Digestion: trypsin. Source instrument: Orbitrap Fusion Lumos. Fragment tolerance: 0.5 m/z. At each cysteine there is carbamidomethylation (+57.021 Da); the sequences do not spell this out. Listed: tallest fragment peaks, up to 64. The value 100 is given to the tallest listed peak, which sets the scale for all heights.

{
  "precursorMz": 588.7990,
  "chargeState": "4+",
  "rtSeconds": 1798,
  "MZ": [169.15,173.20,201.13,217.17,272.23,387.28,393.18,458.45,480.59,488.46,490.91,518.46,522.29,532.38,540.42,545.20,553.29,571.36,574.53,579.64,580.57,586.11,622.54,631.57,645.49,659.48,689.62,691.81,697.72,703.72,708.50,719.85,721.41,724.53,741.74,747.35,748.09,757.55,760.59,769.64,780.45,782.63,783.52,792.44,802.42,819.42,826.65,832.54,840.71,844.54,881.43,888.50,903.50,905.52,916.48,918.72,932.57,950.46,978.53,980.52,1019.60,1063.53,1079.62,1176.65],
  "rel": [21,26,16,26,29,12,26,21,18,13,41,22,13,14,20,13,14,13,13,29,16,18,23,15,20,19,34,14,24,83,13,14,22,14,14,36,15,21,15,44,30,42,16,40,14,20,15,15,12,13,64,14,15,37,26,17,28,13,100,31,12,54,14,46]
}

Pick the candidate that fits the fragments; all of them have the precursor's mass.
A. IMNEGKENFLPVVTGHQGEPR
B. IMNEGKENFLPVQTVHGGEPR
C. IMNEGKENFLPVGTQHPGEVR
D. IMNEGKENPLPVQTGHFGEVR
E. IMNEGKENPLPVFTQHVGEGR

IMNEGKENFLPVVTGHQGEPR, listed as A. Matched b and y ions: 24 for A, 21 for B, 20 for C, 11 for D and 13 for E.

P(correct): 0.99
Peak assignments:
ion	m/z
y3^2	201.13
a2	217.17
y2	272.23
y9^2	490.91
b9^2	532.38
y10^2	540.42
b5	545.20
y12^2	645.49
y19^3	703.72
y20^3	747.35
y7	780.45
b7	802.42
y15^2	840.71
y8	881.43
a8	888.50
b8	916.48
y9	980.52
b9	1063.53
y10	1079.62
y11 or b10	1176.65